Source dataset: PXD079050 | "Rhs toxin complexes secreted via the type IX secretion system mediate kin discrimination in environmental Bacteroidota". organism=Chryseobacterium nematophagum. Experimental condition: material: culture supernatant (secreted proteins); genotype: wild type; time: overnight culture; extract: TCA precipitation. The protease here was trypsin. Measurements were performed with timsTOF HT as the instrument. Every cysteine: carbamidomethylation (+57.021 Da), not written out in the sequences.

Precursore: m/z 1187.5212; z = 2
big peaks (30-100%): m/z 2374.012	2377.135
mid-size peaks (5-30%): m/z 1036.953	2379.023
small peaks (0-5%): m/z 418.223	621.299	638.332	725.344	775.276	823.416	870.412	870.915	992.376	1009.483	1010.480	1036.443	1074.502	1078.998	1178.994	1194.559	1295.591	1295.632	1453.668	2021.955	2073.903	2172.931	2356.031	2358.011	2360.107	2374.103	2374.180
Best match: NSTPTMCEASTANGEVEDYAVK - 0.90
Elemental formula: C96H152N26O40S2; Theoretical neutral mass: 2373.0101 Da; Error: +7.5 ppm; Bond coverage: 7 of 21; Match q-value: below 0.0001; Observed mass: 2373.028 Da
Fragment assignments:
  823.42 y7
  1009.48 y9
  1194.56 y11
  1453.67 y14
  1036.44 y19(2+)
  2172.93 y20
  992.38 b9
  775.28 b7-NH3
  1178.99 precursor-NH3(2+)
  2374.01 precursor
  1036.95 y19(2+) M+1